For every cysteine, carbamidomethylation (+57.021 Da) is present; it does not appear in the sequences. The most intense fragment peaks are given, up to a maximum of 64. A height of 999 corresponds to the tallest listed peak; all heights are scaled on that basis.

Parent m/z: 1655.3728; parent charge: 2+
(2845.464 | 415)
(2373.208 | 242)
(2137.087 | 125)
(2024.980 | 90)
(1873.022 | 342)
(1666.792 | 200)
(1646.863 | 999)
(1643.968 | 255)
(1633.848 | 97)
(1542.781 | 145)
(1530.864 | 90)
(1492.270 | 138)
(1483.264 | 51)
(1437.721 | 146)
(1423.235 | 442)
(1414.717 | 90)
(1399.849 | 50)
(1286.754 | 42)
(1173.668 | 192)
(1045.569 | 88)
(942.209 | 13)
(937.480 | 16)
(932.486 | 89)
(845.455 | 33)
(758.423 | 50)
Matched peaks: y7 at 758.423, y8 at 845.455, y9 at 932.486, y10 at 1045.569, y11 at 1173.668, y12 at 1286.754, y13 at 1399.849, y26-NH3^2+ at 1414.717, y26^2+ at 1423.235, b13 at 1437.721, y27-NH3^2+ at 1483.264, y14 at 1530.864, y15 at 1643.968, p-NH3^2+ at 1646.863, b15 at 1666.792, y17 at 1873.022, b19 at 2137.087, y26 at 2845.464
Interpretation: IITHPNFNGNTLDNDIMLIKLSSPATLNSR (prob. 0.90)
Modifications: none
Formula: C144H237N41O46S
Precursor mass error: +3.7 ppm
Bonds covered: 11 of 29
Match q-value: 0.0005
Organism: Sus scrofa
Observed mass: 3308.731 Da
Stretches of unproven order: I1-H4, P5-D13, N14-D15, P24-R30

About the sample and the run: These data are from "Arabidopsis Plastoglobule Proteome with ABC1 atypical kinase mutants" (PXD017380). This one is from Arabidopsis thaliana. Experimental condition: strain: Col-0; time: 2.5 weeks growth; medium: soil, 16 hour photoperiod. Proteins were cut into peptides with trypsin. The instrument in this experiment was Q Exactive.